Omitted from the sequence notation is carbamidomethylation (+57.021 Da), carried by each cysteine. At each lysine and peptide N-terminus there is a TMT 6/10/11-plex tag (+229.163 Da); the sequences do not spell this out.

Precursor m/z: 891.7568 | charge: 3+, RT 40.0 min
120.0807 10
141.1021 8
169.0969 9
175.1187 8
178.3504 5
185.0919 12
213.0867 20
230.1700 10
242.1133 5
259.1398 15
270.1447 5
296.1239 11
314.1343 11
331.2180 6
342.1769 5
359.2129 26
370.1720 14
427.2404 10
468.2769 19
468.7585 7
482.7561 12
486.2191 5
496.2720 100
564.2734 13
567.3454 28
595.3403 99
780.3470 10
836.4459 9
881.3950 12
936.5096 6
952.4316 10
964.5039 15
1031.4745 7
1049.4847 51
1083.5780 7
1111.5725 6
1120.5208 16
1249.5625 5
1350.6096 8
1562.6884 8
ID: EHVPSGQFPDTEAPATSETSNSR (0.99)
Modifications: only the fixed ones; Matched intensity: 93%; Cleavages seen: 15 of 22; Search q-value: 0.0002; From protein: Starch-binding domain-containing protein 1 (STBD1, O95210); Protein's organism: Homo sapiens; Precursor neutral mass: 2672.249 Da
What each peak is: 496.2720 [b2], 595.3403 [b3], 1049.4847 [y10], 567.3454 [a3], 359.2129 [b1], 213.0867 [internal-PD], 468.2769 [a2], 1120.5208 [y11], 964.5039 [b7], 370.1720 [internal-PSGQ], 564.2734 [y5], 185.0919 [internal-PS], 881.3950 [y8], 482.7561 [b7^2], 296.1239 [internal-PDT-H2O], 314.1343 [internal-PDT], 230.1700 [intact tag], 952.4316 [y9], 120.0807 [imm. F], 780.3470 [y7], 836.4459 [b6], 169.0969 [internal-AP], 1350.6096 [y13], 141.1021 [internal-AP-CO], 175.1187 [y1], 1562.6884 [y15], 1031.4745 [y10-H2O], 1083.5780 [a8], 936.5096 [a7], 331.2180 [a1], 1111.5725 [b8], 270.1447 [internal-PAT], 1249.5625 [y12], 242.1133 [internal-PSG], 486.2191 [internal-PATSE]

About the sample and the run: The study covers Homo sapiens and Mus musculus. Enzymatic digestion was performed using trypsin. Mass spectrometer: LTQ Orbitrap. Fragmentation method: HCD.